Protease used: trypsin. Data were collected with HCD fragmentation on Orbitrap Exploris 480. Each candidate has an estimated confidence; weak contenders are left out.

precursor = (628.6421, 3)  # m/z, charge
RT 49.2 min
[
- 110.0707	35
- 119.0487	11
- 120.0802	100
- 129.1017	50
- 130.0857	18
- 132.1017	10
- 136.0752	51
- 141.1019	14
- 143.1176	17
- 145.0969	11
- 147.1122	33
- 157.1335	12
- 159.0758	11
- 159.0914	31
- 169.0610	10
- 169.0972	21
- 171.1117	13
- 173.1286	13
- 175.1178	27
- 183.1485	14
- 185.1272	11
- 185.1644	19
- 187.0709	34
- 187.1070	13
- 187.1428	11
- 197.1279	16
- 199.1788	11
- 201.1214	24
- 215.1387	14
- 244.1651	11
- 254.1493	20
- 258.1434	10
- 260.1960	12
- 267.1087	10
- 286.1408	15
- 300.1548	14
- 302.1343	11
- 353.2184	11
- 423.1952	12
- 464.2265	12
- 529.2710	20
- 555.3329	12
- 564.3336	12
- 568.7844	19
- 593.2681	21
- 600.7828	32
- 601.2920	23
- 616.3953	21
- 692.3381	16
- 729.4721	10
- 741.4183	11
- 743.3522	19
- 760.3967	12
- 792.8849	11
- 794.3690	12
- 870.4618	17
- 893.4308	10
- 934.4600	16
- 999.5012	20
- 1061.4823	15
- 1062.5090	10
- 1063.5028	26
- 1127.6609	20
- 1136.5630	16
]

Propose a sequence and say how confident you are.
EGIVDAVHEEIVEAM(ox)AR (firm)

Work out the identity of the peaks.
110.07: imm H, 159.08: a2, 169.06: b2-18, 175.12: y1, 187.07: b2, 286.14: internal VDA, 300.15: b3, 423.20: internal DAVH, 464.23: y4, 529.27: y5-64, 568.78: y10-64^2, 593.27: y5, 600.78: y10^2, 692.34: y6, 741.42: y7-64, 743.35: y13^2, 792.88: y14^2, 870.46: y8-64, 934.46: y8, 999.50: y9-64, 1061.48: b10-18, 1063.50: y9, 1136.56: y10-64

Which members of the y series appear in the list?
y1, y4, y5, y6, y8, y9, y10, y13 and y14.

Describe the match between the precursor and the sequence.
Calculation gives m/z 628.6438, hence an error of -2.7 ppm.